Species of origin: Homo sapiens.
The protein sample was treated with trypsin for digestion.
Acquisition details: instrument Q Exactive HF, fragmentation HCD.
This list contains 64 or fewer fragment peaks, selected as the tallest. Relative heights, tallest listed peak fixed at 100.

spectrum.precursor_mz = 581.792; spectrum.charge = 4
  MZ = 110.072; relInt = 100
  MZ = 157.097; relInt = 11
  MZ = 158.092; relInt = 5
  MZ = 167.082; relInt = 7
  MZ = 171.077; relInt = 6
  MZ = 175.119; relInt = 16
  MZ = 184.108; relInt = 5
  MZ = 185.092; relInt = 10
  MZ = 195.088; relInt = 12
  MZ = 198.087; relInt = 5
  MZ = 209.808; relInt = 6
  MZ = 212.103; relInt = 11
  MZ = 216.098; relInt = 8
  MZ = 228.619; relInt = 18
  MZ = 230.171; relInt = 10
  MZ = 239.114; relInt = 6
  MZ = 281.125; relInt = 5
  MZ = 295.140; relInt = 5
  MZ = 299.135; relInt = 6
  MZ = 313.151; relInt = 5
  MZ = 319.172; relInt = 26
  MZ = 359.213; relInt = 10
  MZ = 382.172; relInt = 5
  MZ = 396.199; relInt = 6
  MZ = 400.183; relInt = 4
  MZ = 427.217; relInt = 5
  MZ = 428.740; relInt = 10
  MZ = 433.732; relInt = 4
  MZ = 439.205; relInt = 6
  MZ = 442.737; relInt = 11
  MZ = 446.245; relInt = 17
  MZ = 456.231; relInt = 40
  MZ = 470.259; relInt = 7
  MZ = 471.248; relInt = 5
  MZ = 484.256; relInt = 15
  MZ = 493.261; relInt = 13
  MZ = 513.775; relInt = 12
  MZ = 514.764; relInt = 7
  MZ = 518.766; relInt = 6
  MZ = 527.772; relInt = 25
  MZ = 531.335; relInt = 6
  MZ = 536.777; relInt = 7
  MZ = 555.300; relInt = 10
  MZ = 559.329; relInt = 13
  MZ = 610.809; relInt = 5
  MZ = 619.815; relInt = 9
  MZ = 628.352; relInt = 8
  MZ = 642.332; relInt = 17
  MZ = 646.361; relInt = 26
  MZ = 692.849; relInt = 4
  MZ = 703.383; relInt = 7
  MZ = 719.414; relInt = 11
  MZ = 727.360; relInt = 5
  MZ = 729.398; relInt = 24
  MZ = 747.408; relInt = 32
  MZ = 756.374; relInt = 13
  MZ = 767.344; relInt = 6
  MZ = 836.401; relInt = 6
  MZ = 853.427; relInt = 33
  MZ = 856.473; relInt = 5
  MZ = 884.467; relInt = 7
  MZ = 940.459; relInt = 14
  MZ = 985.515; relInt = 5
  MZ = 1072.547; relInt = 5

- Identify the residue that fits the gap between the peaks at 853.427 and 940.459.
  Difference 87.032, in line with serine (S) (residue mass 87.032).

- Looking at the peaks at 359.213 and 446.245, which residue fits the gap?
  The interval measures 87.032 and matches serine (S), residue mass 87.032.

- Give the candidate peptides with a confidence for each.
  (tmt)-ESLSTHTSPSQSPNSVHGSR [99%]

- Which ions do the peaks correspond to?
  110.07 -> imm H, 157.10 -> int SP-CO, 158.09 -> y1-NH3, 167.08 -> int SP-H2O, 175.12 -> y1, 184.11 -> int PN-CO, 185.09 -> int SP, 195.09 -> int HG, 198.09 -> int SQ-H2O, 212.10 -> int PN, 216.10 -> int SQ, 228.62 -> y4^2+, 230.17 -> tag ion, 239.11 -> int TH, 281.13 -> int SPN-H2O, 295.14 -> int PSQ-H2O, 299.14 -> int SPN, 313.15 -> int PSQ, 319.17 -> y3, 359.21 -> b1, 400.18 -> int SPSQ, 427.22 -> y8^2+, 433.73 -> b6-H2O^2+, 439.21 -> y4-NH3, 442.74 -> b6^2+, 446.25 -> b2, 456.23 -> y4, 484.26 -> b7-H2O^2+, 493.26 -> b7^2+, 527.77 -> b8-H2O^2+, 531.34 -> a3, 536.78 -> b8^2+, 555.30 -> y5, 559.33 -> b3, 619.82 -> b10-H2O^2+, 628.35 -> b4-H2O, 642.33 -> y6, 646.36 -> b4, 692.85 -> b11^2+, 719.41 -> a5, 727.36 -> b12-H2O^2+, 729.40 -> b5-H2O, 747.41 -> b5, 756.37 -> y7, 836.40 -> y8-NH3, 853.43 -> y8, 856.47 -> a6, 884.47 -> b6, 940.46 -> y9, 985.52 -> b7, 1072.55 -> b8